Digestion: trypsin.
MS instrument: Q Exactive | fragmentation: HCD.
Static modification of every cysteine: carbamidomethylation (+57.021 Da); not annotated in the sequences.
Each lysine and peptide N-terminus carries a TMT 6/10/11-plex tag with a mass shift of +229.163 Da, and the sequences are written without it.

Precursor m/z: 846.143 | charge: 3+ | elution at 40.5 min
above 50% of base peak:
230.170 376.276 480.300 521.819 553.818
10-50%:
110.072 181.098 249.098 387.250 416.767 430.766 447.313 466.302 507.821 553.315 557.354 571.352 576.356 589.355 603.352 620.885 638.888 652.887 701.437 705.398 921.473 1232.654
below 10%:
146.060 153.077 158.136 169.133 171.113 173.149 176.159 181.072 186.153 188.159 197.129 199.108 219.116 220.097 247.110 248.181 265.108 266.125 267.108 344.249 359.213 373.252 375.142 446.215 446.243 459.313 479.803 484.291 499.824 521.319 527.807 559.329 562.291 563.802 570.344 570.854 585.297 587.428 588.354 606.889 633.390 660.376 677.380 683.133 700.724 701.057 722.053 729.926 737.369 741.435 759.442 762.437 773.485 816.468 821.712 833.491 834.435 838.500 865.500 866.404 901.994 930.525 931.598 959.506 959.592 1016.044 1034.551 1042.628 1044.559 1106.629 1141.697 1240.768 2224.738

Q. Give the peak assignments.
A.
intact tag 230.170
y1 376.276
b3^2+ 387.250
b4^2+ 430.766
y2 447.313
b5^2+ 480.300
b6^2+ 553.818
y3-NH3 559.329
y3 576.356
b1 587.428
b7^2+ 603.352
b8^2+ 652.887
y4 705.398
b3 773.485
y5 834.435
y6 921.473
a5 931.598
b5 959.592
y7 1034.551
b6-CH4SO 1042.628
b6 1106.629
b7-CH4SO 1141.697
y9 1232.654
b8-CH4SO 1240.768

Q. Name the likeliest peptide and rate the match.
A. KGESVM[+15.9949]VVPTLSEEEAK
How sure: firm